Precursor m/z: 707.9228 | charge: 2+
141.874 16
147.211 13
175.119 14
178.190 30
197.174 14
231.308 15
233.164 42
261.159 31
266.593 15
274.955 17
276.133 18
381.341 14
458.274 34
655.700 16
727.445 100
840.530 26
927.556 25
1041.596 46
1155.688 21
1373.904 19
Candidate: LFINSIGIVPSVR [0.99]
Modifications: none
Formula: C66H111N17O17
Calculated mass: 1413.8344 Da
Error: -2.4 ppm
Matched intensity: 61%
Backbone bonds with an ion: 7 of 12
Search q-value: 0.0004
Source protein: Prenylcysteine oxidase 1 (PCYOX1, Q9UHG3)
Position in protein: 378-390
Species: Homo sapiens
Specificity: one end was not made by the enzyme
Order not shown by the fragments: L1-F2, G7-V9, P10-V12
Peak annotations:
175.119  y1
458.274  y4
727.445  y7
840.530  y8
927.556  y9
1041.596  y10
261.159  b2
233.164  a2

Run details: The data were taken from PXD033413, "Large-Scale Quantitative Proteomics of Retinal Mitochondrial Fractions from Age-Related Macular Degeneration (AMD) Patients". Taxon: Homo sapiens. Conditions of this sample: material: retinal pigment epithelium, organelle-enriched fraction; clinical group: early AMD (Minnesota Grading System stage 2). Protease used: trypsin. Spectra from Orbitrap Fusion Lumos.